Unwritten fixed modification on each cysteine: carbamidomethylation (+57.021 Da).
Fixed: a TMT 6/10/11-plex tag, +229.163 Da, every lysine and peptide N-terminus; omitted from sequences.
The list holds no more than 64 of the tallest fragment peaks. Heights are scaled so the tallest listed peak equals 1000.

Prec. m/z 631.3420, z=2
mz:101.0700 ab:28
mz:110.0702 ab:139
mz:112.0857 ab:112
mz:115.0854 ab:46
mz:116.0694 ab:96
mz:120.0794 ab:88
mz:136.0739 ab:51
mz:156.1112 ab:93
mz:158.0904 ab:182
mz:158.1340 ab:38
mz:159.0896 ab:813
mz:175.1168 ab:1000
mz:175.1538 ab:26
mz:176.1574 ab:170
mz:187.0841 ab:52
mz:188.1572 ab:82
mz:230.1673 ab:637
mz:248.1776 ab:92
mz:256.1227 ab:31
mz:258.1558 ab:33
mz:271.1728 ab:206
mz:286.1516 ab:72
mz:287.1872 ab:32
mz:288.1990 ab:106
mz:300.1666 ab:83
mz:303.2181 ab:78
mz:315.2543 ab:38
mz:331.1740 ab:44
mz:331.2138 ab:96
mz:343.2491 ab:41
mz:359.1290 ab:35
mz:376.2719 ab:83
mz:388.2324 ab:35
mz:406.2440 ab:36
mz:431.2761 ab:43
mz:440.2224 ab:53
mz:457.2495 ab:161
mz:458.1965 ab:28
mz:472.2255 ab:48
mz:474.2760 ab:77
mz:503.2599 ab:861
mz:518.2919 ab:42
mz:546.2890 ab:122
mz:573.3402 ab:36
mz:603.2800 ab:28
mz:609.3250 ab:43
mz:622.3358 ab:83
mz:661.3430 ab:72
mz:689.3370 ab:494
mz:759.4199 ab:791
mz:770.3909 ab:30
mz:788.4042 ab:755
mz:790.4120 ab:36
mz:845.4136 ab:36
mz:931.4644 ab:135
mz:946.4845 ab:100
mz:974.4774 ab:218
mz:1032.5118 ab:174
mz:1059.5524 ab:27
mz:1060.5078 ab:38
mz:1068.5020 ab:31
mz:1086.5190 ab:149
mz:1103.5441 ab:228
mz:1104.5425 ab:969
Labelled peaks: 175.1168 [y1+ +R], 288.1990 [y2+ +L], 474.2760 [y3+ +W], 573.3402 [y4+ +V], 759.4199 [y5+ +W], 931.4644 [y7+ +GD], 331.2138 [b1+ +T], 388.2324 [b2+ +G], 503.2599 [b3+ +D], 689.3370 [b4+ +W], 788.4042 [b5+ +V], 974.4774 [b6+ +W], 158.0904 [y1-NH3+], 271.1728 [y2-NH3+], 457.2495 [y3-NH3+], 770.3909 [b5-H2O+], 303.2181 [a1+], 661.3430 [a4+], 946.4845 [a6+], 622.3358 [p-H2O++], 258.1558 [int(WV-CO)], 286.1516 [int(WV)], 300.1666 [int(WL)], 359.1290 [int(GDW)], 458.1965 [int(GDWV)], 472.2255 [int(WVW)], 112.0857 [immonium R-NH3], 159.0896 [immonium W], 230.1673 [intact tag]
Hits:
1. TGDWVWLR: high
Molecular formula: C57[13C]4H89N14[15N]O14
Explained intensity: 69%
Bond coverage: 7 of 7
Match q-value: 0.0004
Source protein: Aryl hydrocarbon receptor nuclear translocator (NEMVEDRAFT_v1g116698, A7SFT2)
Residues: 339-346
Organism: Nematostella vectensis
Residues whose order the peaks leave open: none

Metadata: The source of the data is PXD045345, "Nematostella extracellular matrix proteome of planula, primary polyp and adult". The sample originates from Nematostella vectensis. Recorded for this sample: material: decellularized mesoglea (extracellular matrix). Protease: trypsin. Acquisition was done on Q Exactive.